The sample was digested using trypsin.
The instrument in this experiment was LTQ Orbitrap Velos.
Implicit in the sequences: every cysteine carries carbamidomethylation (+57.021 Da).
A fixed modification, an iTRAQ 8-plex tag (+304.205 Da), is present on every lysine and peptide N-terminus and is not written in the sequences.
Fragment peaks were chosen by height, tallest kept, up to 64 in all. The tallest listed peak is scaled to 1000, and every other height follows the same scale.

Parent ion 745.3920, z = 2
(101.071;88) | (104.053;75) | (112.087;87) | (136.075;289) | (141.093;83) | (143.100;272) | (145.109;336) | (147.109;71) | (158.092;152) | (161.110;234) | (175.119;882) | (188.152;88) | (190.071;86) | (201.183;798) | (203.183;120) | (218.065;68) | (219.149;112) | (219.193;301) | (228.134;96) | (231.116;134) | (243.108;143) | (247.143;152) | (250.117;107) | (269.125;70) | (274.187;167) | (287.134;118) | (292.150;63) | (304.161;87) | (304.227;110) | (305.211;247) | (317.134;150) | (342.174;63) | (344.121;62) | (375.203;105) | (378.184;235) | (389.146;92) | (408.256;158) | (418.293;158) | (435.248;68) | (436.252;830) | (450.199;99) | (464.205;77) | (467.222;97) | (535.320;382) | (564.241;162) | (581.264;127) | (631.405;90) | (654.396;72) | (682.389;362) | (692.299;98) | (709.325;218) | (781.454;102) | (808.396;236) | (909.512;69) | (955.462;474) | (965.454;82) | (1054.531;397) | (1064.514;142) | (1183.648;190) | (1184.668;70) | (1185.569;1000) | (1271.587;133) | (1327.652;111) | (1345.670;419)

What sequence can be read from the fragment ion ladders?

Precursor m/z 745.3920, charge 2+, neutral mass 1488.769 Da.

y-ion ladder, read starting at the C-terminus, from H2O plus a proton (19.018):
y1 175.119: +156.101 = R
y2 304.161: +129.042 = E
y3 467.222: +163.061 = Y
y4 581.264: +114.042 = N
y5 709.325: +128.061 = Q
y6 808.396: +99.071 = V
y7 955.462: +147.066 = F
y8 1054.531: +99.069 = V
Intact peptide (MH+) less the final y ion: 435.25 = M with the terminal +304.21

b ladder as read from the N-terminus, with a proton (1.007) as the base:
b1 436.252: +435.245 = M with the terminal +304.21
b2 535.320: +99.068 = V
b3 682.389: +147.069 = F
b4 781.454: +99.065 = V
b5 909.512: +128.058 = Q

MVFVQNYER is the matched peptide, and its calculated mass is 1488.770 Da.

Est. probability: 99%
Matched peaks: y1 at 175.119, b1 at 436.252, y7 at 955.462, y8 at 1054.531, b2 at 535.320, b3 at 682.389, Imm-Y at 136.075, whole tag at 305.211, y6 at 808.396, y5 at 709.325, y4-NH3 at 564.241, a1 at 408.256, internal-VF at 247.143, y1-NH3 at 158.092, internal-QN at 243.108, y4 at 581.264, y2-NH3 at 287.134, internal-VF-CO at 219.149, internal-FVQ at 375.203, b4 at 781.454, y3-NH3 at 450.199, y5-NH3 at 692.299, y3 at 467.222, internal-VQ at 228.134, Imm-Q at 101.071, y2 at 304.161, Imm-R-NH3 at 112.087, Imm-M at 104.053, a3 at 654.396, b5 at 909.512, internal-VQN at 342.174